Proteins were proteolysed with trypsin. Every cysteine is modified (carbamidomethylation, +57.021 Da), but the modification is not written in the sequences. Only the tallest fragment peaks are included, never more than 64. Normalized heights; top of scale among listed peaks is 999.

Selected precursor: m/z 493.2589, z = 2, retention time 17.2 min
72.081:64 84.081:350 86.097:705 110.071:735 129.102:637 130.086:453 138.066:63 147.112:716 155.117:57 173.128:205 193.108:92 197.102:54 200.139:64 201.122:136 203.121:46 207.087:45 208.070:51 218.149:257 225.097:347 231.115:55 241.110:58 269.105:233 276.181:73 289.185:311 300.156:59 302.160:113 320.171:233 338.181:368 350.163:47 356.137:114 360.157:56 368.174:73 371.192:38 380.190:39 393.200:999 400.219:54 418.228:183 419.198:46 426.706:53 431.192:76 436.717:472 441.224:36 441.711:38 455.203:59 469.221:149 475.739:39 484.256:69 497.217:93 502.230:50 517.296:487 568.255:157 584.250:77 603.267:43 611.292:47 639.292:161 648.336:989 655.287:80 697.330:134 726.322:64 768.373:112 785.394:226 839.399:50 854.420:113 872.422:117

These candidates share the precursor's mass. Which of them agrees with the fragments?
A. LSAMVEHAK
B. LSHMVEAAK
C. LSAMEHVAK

LSHMVEAAK, labeled B.

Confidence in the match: very high
Assignments:
147.11: y1
218.15: y2
289.19: y3
418.23: y4
517.30: y5
648.34: y6
785.39: y7
393.20: y7(2+)
872.42: y8
436.72: y8(2+)
201.12: b2
338.18: b3
469.22: b4
697.33: b6
768.37: b7
839.40: b8
129.10: y1-18
130.09: y1-17
200.14: y2-18
400.22: y4-18
854.42: y8-18
320.17: b3-18
173.13: a2
441.22: a4
484.26: p-18(2+)
197.10: int SH-28
203.12: int MV-28
207.09: int SH-18
225.10: int SH
231.12: int MV
241.11: int HM-28
269.11: int HM
300.16: int VEA
356.14: int SHM
360.16: int MVE
368.17: int HMV
371.19: int VEAA
431.19: int MVEA
455.20: int SHMV
497.22: int HMVE
72.08: imm(V)
84.08: imm(K-17)
86.10: imm(L/I)
110.07: imm(H)